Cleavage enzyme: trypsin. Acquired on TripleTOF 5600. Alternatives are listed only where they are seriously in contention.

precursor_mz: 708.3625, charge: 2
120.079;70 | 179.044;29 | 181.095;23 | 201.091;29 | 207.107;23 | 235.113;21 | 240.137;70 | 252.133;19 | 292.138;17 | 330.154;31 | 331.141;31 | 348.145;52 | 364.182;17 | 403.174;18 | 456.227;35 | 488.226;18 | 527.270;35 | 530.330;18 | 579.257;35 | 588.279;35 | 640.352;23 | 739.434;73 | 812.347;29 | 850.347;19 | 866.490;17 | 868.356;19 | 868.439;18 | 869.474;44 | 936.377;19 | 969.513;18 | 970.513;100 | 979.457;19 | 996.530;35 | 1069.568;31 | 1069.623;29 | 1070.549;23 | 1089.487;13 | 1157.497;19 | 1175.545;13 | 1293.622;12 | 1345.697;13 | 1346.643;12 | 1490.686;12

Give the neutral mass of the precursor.
Take the m/z, subtract 1.00728, multiply what remains by 2, and you get 1414.710 Da.

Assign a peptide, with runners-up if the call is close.
(ac)-ASFVTEVLAHSGR
Confidence: very strong, 99%
Not ruled out: -

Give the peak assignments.
ion	m/z
imm. F	120.079
b2	201.091
y4	456.227
y5	527.270
y6	640.352
y7	739.434
y9	969.513

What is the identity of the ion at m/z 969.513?
m/z 969.513 is labelled y9, which refers to the last 9 residues (TEVLAHSGR), charge 1+.

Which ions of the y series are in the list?
y4, y5, y6, y7 and y9.

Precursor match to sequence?
Compared with the calculated m/z (708.3675), the error amounts to -7.1 ppm.